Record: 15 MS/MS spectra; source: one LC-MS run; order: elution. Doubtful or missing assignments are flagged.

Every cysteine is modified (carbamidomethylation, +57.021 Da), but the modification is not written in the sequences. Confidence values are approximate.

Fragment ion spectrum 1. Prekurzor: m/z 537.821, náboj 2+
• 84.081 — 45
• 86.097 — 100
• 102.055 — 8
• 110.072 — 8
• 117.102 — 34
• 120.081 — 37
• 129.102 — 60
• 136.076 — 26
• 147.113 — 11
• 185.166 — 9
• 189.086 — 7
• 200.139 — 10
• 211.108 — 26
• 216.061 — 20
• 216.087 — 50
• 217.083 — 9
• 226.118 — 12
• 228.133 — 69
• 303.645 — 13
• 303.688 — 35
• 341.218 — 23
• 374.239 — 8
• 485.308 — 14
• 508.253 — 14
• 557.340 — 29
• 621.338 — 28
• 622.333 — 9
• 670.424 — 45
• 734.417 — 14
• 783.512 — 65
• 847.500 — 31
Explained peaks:
- 508.253: y(4)
- 621.338: y(5)
- 734.417: y(6)
- 847.500: y(7)
- 228.133: b(2)
- 341.218: b(3)
- 557.340: y(5)-CH4SO
- 670.424: y(6)-CH4SO
- 211.108: b(2)-NH3
- 200.139: a(2)
- 86.097: L/I immonium
Ranked matches:
- VQLILVM[+15.9949]SR 0.99
From protein: ABC transporter ATP-binding protein (IGS65_002335, A0AAX1K3Q0); Residues whose order the peaks leave open: V1-Q2, V6-R9

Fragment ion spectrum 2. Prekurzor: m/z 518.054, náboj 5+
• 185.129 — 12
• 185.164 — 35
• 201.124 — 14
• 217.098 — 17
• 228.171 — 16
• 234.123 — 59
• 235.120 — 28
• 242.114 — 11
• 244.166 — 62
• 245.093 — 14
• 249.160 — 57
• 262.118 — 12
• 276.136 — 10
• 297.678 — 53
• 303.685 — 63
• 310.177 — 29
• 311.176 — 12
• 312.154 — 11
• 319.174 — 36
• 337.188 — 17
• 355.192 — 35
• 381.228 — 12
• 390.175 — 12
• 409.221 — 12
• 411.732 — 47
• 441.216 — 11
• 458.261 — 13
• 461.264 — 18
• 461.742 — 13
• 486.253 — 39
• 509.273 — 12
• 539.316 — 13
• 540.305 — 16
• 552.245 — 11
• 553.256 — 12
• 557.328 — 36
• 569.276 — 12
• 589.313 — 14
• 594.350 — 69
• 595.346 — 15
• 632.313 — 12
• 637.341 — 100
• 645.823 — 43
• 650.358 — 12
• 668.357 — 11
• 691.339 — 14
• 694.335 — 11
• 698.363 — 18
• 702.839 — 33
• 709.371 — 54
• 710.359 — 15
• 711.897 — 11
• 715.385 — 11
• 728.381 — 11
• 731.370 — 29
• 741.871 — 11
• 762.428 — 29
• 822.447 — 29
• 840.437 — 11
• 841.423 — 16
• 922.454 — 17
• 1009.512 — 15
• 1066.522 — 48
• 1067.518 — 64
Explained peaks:
- 594.350: y(5)
- 297.678: y(5)++
- 709.371: y(6)
- 355.192: y(6)++
- 822.447: y(7)
- 411.732: y(7)++
- 461.264: y(8)++
- 441.216: b(8)-H2O++
Ranked matches:
- EGLM[+15.9949]TTIHAYTGDQMVLDGPHRK 0.35
- EGLMTTIHAYTGDQM[+15.9949]VLDGPHRK 0.20
Localization is not certain.

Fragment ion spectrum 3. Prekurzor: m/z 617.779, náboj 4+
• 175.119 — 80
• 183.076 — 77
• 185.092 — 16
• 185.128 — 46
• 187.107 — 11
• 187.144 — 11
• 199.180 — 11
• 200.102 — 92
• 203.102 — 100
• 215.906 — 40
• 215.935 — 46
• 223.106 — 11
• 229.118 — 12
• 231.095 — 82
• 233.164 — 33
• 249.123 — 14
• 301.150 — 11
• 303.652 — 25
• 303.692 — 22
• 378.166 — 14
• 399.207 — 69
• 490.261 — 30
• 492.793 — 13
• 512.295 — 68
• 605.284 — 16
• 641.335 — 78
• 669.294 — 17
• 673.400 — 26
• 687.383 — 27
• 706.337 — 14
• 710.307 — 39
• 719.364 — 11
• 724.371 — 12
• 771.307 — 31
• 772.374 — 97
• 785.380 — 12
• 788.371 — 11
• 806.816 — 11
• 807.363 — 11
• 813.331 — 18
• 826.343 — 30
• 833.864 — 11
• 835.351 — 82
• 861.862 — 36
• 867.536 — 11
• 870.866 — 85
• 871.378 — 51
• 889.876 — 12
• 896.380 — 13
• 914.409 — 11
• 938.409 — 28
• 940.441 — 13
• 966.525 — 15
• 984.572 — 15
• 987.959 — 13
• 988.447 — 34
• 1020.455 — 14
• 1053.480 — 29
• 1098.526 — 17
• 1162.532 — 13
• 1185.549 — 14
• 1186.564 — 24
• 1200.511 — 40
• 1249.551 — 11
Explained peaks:
- 175.119: y(1)
- 399.207: y(3)
- 512.295: y(4)
- 641.335: y(5)
- 772.374: y(6)
- 1162.532: y(10)
- 1249.551: y(11)
- 889.876: y(15)++
- 200.102: b(2)
- 301.150: b(3)
- 1098.526: y(10)-CH4SO
- 183.076: b(2)-NH3
- 378.166: int TEF
Ranked matches:
- AQTEFLDYNHSGM[+15.9949]SVMELSHR 0.90
- AQTEFLDYNHSGMSVM[+15.9949]ELSHR 0.10
Localization is not certain.
From protein: Phosphoserine aminotransferase (serC, Q8DSV3); Residues whose order the peaks leave open: A1-Q2, E4-L6, D7-H10, G12-V15, S19-H20

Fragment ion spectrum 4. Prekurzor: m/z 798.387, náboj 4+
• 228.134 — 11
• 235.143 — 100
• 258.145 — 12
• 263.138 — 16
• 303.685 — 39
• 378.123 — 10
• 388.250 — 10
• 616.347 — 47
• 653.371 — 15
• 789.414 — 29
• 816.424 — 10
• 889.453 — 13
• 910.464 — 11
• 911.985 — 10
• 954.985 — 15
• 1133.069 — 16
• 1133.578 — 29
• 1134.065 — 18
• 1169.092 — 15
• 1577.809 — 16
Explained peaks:
- 388.250: y(3)
- 653.371: y(6)
- 1577.809: y(14)
- 789.414: y(14)++
- 889.453: y(16)++
- 954.985: y(17)++
- 1133.069: y(21)++
- 263.138: b(2)
- 258.145: y(2)-NH3
- 235.143: a(2)
- 378.123: int DDF
- 1133.578: y(21)++ isotope
Ranked matches:
- YVDDFSQAGADIMTVHVEATHHIHGALQK 0.60

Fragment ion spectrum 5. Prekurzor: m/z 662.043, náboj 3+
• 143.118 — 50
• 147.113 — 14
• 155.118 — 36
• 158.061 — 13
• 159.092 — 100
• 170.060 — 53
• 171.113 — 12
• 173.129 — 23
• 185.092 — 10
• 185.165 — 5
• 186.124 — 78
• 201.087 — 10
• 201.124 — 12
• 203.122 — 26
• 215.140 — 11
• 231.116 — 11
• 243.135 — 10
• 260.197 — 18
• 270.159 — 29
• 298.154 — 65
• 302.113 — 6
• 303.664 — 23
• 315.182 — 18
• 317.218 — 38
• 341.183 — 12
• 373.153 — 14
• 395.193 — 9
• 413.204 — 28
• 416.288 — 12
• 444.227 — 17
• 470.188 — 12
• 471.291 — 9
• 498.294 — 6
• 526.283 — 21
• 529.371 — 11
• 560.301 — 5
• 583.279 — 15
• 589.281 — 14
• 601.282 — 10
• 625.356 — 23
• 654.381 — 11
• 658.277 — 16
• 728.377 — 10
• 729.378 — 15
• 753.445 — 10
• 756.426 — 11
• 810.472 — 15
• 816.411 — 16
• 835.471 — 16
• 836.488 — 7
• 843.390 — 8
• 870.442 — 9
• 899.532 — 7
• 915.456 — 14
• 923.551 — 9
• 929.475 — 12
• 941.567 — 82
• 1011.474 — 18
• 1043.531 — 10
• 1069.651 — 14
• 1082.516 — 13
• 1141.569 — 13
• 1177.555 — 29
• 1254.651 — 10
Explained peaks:
- 260.197: y(2)
- 317.218: y(3)
- 416.288: y(4)
- 529.371: y(5)
- 941.567: y(9)
- 471.291: y(9)++
- 835.471: y(16)++
- 315.182: b(2)
- 444.227: b(3)
- 915.456: b(8)
- 728.377: b(13)++
- 923.551: y(9)-H2O
- 298.154: b(2)-NH3
- 413.204: int PSLD
- 526.283: int PSLDL
- 625.356: int PSLDLV
- 159.092: W immonium
Ranked matches:
- WKEGAETLKPSLDLVGKI 0.99
From protein: Alkyl hydroperoxide reductase C (ahpC, O66265); Residues whose order the peaks leave open: W1-K2, G4-L8, P10-D13, K17-I18

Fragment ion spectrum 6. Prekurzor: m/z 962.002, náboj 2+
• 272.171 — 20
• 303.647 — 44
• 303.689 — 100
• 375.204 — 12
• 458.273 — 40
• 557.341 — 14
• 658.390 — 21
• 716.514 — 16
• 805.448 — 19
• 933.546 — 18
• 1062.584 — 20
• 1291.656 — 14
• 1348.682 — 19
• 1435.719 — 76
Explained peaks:
- 272.171: y(2)
- 458.273: y(4)
- 557.341: y(5)
- 658.390: y(6)
- 805.448: y(7)
- 933.546: y(8)
- 1062.584: y(9)
- 1291.656: y(11)
- 1348.682: y(12)
- 1435.719: y(13)
- 375.204: b(4)
Ranked matches:
- LGFGLSGNDEKFTVSVPR 0.99
From protein: Phenylalanine--tRNA ligase beta subunit (pheT, Q8CWX2); Residues whose order the peaks leave open: L1-G4, N8-D9, S15-V16, P17-R18

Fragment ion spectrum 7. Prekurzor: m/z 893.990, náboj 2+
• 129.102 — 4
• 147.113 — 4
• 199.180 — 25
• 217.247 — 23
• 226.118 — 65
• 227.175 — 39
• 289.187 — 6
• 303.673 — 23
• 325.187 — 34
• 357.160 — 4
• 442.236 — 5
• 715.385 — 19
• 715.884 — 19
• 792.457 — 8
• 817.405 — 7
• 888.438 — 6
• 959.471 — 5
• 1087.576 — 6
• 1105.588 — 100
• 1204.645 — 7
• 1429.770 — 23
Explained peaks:
- 147.113: y(1)
- 289.187: y(3)
- 792.457: y(7)
- 1105.588: y(10)
- 1204.645: y(11)
- 1429.770: y(13)
- 715.385: y(13)++
- 227.175: b(2)
- 129.102: y(1)-H2O
- 1087.576: y(10)-H2O
- 199.180: a(2)
- 226.118: int PQ
- 325.187: int PQV
- 357.160: int MPQ
- 715.884: y(13)++ isotope
Ranked matches:
- LLMPQVPTDKFIDAAK 0.90
From protein: Branched-chain-amino-acid aminotransferase (IGS65_002285, A0AAX1K3V3); Residues whose order the peaks leave open: P4-Q5, P7-D9, K10-D13

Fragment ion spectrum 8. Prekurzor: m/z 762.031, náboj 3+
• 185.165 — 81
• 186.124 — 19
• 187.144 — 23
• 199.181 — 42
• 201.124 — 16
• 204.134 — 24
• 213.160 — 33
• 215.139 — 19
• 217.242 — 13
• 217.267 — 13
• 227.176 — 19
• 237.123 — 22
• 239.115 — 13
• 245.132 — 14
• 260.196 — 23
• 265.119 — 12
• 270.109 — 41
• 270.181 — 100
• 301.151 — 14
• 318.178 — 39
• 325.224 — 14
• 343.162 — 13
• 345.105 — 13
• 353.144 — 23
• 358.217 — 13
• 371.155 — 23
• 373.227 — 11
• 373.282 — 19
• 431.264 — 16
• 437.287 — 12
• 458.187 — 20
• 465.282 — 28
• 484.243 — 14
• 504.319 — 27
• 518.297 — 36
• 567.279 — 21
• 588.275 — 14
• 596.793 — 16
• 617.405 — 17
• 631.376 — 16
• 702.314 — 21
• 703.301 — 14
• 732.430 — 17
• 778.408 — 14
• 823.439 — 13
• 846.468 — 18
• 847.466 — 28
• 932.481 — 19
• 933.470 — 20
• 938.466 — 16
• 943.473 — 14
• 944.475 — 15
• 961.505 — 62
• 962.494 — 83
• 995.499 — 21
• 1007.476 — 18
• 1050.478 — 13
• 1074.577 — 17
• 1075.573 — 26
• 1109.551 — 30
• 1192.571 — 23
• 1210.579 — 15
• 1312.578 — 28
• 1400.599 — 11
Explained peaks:
- 204.134: y(2)
- 318.178: y(3)
- 431.264: y(4)
- 518.297: y(5)
- 631.376: y(6)
- 778.408: y(7)
- 1007.476: y(9)
- 213.160: b(2)
- 270.181: b(3)
- 186.124: y(2)-H2O
- 301.151: y(3)-NH3
- 185.165: a(2)
- 270.109: int PGD
- 371.155: int PGDT
- 484.243: int PGDTI
Ranked matches:
- VIGMPGDTITYENDM[+15.9949]LSINGK 0.90
Residues whose order the peaks leave open: V1-I2, M4-E12, N13-D14, G20-K21

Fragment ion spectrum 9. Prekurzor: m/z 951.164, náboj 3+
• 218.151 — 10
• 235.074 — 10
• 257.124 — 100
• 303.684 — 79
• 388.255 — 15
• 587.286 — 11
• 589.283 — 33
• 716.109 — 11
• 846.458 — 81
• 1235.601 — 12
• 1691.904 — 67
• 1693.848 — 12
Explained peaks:
- 218.151: y(2)
- 388.255: y(4)
- 1691.904: y(17)
- 846.458: y(17)++
- 257.124: b(3)
- 235.074: int M[+15.9949]S
Ranked matches:
- GQAIM[+15.9949]SASELGVPGSHNVENALATIAVAK 0.60

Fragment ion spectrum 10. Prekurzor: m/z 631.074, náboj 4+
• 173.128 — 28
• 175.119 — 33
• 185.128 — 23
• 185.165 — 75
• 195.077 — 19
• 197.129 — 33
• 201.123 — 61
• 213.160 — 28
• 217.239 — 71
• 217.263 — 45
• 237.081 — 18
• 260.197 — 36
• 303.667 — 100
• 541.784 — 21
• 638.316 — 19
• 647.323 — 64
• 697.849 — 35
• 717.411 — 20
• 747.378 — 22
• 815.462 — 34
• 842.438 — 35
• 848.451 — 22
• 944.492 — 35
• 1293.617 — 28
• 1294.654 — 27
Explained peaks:
- 175.119: y(1)
- 815.462: y(7)
- 944.492: y(8)
- 647.323: y(11)++
- 697.849: y(12)++
- 747.378: y(13)++
- 185.128: b(2)
- 638.316: y(11)-H2O++
Ranked matches:
- AITQDGSIEIVTPDHEDALDILR 0.90
From protein: Threonine--tRNA ligase (thrS, Q8DT12); Residues whose order the peaks leave open: A1-I2, T3-I10, P13-H15, D17-L22

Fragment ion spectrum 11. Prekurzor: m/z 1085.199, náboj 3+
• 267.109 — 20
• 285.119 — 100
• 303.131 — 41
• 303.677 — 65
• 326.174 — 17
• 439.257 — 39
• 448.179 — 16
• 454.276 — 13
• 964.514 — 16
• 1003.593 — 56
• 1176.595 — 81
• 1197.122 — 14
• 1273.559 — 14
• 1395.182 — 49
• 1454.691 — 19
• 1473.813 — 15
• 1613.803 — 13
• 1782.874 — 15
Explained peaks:
- 454.276: y(4)
- 964.514: y(8)
- 1176.595: y(10)
- 1782.874: y(15)
- 303.131: b(3)
- 285.119: b(3)-H2O
- 448.179: b(4)-H2O
- 1454.691: b(13)-NH3
- 439.257: int PIDL
Ranked matches:
- NSTYPIDLIVSHMSEINYPDFSYLLGHK 0.60

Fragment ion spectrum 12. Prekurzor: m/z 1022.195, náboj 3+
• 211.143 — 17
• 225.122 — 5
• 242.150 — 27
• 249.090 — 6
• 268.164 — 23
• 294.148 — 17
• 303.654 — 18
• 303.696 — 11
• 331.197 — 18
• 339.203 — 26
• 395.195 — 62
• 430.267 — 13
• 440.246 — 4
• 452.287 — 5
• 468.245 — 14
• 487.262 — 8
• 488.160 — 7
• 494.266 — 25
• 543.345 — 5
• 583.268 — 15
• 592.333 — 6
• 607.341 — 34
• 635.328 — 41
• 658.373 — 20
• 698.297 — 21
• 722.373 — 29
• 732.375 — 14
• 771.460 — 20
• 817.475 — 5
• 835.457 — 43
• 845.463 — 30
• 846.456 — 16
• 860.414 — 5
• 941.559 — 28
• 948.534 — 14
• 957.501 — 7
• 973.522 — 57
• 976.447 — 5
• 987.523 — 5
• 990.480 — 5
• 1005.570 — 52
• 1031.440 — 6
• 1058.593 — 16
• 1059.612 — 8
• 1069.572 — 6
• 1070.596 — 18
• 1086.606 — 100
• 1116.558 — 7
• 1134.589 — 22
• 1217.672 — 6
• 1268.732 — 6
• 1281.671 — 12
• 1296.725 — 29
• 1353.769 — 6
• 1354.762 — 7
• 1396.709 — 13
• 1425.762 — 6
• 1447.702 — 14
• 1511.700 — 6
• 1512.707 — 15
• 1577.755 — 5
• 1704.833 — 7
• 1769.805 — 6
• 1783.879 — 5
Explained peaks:
- 294.148: y(2)
- 395.195: y(3)
- 494.266: y(4)
- 607.341: y(5)
- 722.373: y(6)
- 835.457: y(7)
- 948.534: y(8)
- 1005.570: y(9)
- 1134.589: y(10)
- 1281.671: y(11)
- 1396.709: y(12)
- 1511.700: y(13)
- 242.150: b(2)
- 635.328: b(6)
- 732.375: b(7)
- 845.463: b(8)
- 973.522: b(9)
- 487.262: b(9)++
- 1086.606: b(10)
- 592.333: b(11)++
- 1296.725: b(12)
- 1353.769: b(13)
- 1783.879: b(17)
- 331.197: y(3)-CH4SO
- 430.267: y(4)-CH4SO
- 543.345: y(5)-CH4SO
- 658.373: y(6)-CH4SO
- 771.460: y(7)-CH4SO
- 941.559: y(9)-CH4SO
- 1217.672: y(11)-CH4SO
- 1704.833: y(16)-CH4SO
- 225.122: b(2)-NH3
- 1069.572: b(10)-NH3
- 211.143: int PI
- 249.090: int TM[+15.9949]
- 268.164: int PIG
- 339.203: int PIQ
- 452.287: int PIQL
- 468.245: int PIGAE
- 583.268: int PIGAED
- 1354.762: b(13) isotope
Ranked matches:
- LQANAHPIQLPIGAEDDFEGIIDLVTM[+15.9949]K 0.99
From protein: Elongation factor G (fusA, Q8DVV4); Residues whose order the peaks leave open: L1-Q2, A3-H6, A14-E15, M27-K28

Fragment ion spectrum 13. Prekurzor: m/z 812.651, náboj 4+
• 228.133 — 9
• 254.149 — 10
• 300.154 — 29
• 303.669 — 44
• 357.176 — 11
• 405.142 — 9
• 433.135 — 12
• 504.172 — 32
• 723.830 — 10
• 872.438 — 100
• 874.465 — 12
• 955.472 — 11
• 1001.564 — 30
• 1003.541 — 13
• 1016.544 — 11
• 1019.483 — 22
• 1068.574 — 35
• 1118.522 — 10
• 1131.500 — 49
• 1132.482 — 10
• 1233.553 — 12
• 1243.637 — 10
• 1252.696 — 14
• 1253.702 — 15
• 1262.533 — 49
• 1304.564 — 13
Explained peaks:
- 872.438: y(8)
- 1019.483: y(9)
- 1118.522: y(10)
- 1233.553: y(11)
- 1131.500: b(11)
- 1262.533: b(12)
- 955.472: y(9)-CH4SO
- 300.154: int LAD
- 405.142: int SEGM
Ranked matches:
- IPGQPSDYSEGMIASLLALADVM[+15.9949]PTGYHAAR 0.60

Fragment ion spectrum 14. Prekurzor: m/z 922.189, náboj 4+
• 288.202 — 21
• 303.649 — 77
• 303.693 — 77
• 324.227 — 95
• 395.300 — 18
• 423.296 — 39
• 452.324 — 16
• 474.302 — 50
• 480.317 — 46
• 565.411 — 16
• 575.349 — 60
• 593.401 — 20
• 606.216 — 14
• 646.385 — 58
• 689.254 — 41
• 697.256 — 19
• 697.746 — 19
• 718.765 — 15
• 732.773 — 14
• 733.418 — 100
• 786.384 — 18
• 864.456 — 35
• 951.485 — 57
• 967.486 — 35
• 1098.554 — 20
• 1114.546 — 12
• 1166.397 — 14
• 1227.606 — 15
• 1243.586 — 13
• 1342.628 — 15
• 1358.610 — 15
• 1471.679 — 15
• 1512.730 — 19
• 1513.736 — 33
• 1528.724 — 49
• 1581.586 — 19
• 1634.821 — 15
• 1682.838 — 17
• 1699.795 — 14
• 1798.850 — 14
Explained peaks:
- 288.202: y(2)
- 474.302: y(4)
- 575.349: y(5)
- 646.385: y(6)
- 733.418: y(7)
- 864.456: y(8)
- 951.485: y(9)
- 1098.554: y(10)
- 1227.606: y(11)
- 1342.628: y(12)
- 1512.730: y(14)
- 1682.838: y(16)
- 606.216: b(5)
- 324.227: int PLL
- 423.296: int VPLL
- 480.317: int PLLVG
- 593.401: int PLLVGI
- 1513.736: y(14) isotope
Ranked matches:
- WAGMCGEM[+15.9949]AGDQTAVPLLVGIGLDEFSMSATSVLR 0.75
- WAGM[+15.9949]CGEMAGDQTAVPLLVGIGLDEFSMSATSVLR 0.15
Localization is not certain.
From protein: Phosphoenolpyruvate-protein phosphotransferase (ptsI, P45595)

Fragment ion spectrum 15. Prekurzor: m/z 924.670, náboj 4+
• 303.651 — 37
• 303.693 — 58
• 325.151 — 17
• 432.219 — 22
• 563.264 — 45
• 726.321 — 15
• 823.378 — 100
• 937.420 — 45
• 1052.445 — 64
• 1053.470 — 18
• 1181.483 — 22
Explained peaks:
- 432.219: y(3)
- 563.264: y(4)
- 726.321: y(5)
- 823.378: y(6)
- 937.420: y(7)
- 1052.445: y(8)
- 1181.483: y(9)
- 325.151: b(3)-H2O
Ranked matches:
- EVNAESALKEVTDM[+15.9949]FVTLFENMEDNPYMQER 0.30
- EVNAESALKEVTDMFVTLFENM[+15.9949]EDNPYMQER 0.30
Localization is not certain.

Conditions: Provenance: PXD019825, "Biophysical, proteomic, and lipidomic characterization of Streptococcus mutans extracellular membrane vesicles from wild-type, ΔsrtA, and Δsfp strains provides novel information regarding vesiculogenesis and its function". The sample was obtained from Streptococcus mutans serotype C. Streptococcus mutans wild type and deletion mutants of sortase A and the 4'-phosphopantetheinyl transferase Sfp were compared. These runs are the proteomes of cytoplasmic membrane preparations from each strain. The design tests how the gene deletions change the membrane proteome. Conditions of this sample: material: cytoplasmic membrane; medium: Terleckyj defined medium; genotype: wild type. Proteins were proteolysed with trypsin. Analysis was carried out on Q Exactive HF.